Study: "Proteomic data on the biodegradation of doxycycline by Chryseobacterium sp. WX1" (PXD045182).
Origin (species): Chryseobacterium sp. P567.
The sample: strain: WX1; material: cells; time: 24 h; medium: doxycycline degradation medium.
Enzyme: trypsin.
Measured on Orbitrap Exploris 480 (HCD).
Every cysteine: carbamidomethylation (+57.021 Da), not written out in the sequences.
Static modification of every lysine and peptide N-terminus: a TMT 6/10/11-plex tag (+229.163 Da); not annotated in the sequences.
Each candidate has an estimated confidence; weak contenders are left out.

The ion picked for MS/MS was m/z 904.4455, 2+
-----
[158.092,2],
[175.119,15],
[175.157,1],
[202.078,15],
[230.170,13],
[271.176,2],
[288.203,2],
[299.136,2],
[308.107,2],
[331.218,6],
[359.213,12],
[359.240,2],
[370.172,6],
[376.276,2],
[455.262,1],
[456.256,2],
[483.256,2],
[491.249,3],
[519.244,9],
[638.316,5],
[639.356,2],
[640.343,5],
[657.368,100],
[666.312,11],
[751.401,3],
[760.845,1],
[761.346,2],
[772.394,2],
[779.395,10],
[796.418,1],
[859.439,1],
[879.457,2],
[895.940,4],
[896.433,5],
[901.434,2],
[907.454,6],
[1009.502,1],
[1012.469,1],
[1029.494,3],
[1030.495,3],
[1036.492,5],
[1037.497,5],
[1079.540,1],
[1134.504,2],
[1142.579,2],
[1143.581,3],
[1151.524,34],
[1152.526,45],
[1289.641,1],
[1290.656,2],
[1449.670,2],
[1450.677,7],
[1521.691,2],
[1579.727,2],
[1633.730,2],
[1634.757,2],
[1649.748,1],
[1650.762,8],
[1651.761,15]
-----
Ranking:
#1 ECFLQEDPSNAIR, confident
Molecular formula: C74[13C]4H123N20[15N]O26S
Precursor error: -0.5 ppm
Marked peaks:
m/z 158.092: y1-NH3
m/z 175.119: y1
m/z 230.170: whole tag
m/z 271.176: y2-NH3
m/z 288.203: y2
m/z 299.136: internal PSN
m/z 308.107: internal CF
m/z 331.218: a1
m/z 359.213: b1
m/z 359.240: y3
m/z 370.172: internal PSNA
m/z 456.256: y4-NH3
m/z 483.256: internal PSNAI
m/z 491.249: a2
m/z 519.244: b2
m/z 638.316: a3
m/z 639.356: y6-H2O
m/z 640.343: y6-NH3
m/z 657.368: y6
m/z 666.312: b3
m/z 751.401: a4
m/z 772.394: y7
m/z 779.395: b4
m/z 879.457: a5
m/z 895.940: parent-NH3²⁺
m/z 901.434: y8
m/z 907.454: b5
m/z 1012.469: y9-NH3
m/z 1029.494: y9
m/z 1030.495: y9 iso1
m/z 1036.492: b6
m/z 1037.497: b6 iso1
m/z 1134.504: b7-NH3
m/z 1142.579: y10
m/z 1143.581: y10 iso1
m/z 1151.524: b7
m/z 1152.526: b7 iso1
m/z 1289.641: y11
m/z 1290.656: y11 iso1